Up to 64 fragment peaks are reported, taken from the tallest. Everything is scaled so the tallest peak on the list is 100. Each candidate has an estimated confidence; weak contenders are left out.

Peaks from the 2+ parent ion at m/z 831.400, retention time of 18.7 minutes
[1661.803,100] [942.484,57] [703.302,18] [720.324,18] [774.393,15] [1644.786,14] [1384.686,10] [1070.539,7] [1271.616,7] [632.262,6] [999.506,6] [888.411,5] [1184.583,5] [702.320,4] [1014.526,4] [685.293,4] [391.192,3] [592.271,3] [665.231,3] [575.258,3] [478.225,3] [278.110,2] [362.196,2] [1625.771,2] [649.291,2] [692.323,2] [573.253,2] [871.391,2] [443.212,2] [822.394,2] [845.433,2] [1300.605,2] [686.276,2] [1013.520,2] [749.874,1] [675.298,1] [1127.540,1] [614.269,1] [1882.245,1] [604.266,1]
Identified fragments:
* 362.196 = y3 +TNK
* 774.393 = y7
* 845.433 = y8 +A
* 942.484 = y9 +P
* 1013.520 = y10 +A
* 1070.539 = y11 +G
* 1184.583 = y12 +N
* 1271.616 = y13 +S
* 1384.686 = y14 +L
* 749.874 = y15(2+) +N
* 278.110 = b2 +YN
* 391.192 = b3 +L
* 478.225 = b4 +S
* 592.271 = b5 +N
* 649.291 = b6 +G
* 720.324 = b7 +A
* 888.411 = b9 +PA
* 1300.605 = b13
* 632.262 = b6-NH3
* 702.320 = b7-H2O
* 703.302 = b7-NH3
* 871.391 = b9-NH3
* 822.394 = p-H2O(2+)
* 1661.803 = p
Candidates:
* YNLSNGAPAPESVTNK	very high, 99%
Chemical formula: C71H112N20O26; Intensity explained: 85%; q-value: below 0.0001; From protein: Phosphoglucomutase (PDIGIT_LOCUS13590, A0A9W4XQD5); Protein positions: 171-186; Measured neutral mass: 1660.785 Da; Residues whose order the peaks leave open: P10-V13, T14-K16

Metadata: The biological source of the sample is Periconia digitata. Recorded for this sample: strain: Y3 (CNCM I-4278); material: mycelium. The peptides come from proteins digested with trypsin. MS instrument: timsTOF Pro.